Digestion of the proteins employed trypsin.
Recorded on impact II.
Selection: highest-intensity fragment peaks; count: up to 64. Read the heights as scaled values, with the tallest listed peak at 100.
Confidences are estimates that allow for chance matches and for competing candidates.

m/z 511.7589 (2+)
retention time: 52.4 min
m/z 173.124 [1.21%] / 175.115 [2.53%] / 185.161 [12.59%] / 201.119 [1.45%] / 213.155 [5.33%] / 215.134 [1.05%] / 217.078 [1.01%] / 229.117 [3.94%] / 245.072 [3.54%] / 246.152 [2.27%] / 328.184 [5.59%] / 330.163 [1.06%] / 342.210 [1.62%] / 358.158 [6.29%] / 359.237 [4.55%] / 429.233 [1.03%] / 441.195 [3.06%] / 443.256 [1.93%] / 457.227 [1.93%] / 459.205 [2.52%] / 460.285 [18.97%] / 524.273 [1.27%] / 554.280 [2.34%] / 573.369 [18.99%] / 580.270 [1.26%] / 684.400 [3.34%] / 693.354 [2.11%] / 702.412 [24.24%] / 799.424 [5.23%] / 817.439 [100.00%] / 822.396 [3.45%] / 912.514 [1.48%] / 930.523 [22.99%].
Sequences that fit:
* ESLLEEFR [0.45]
* TVEELEFR [0.15]
* something unlisted [0.40]
Different peptides fit this precursor.
Assignments, assuming the first: 580.270 = y4 | 693.354 = y5 | 217.078 = b2 | 330.163 = b3 | 443.256 = b4 | 554.280 = b5-H2O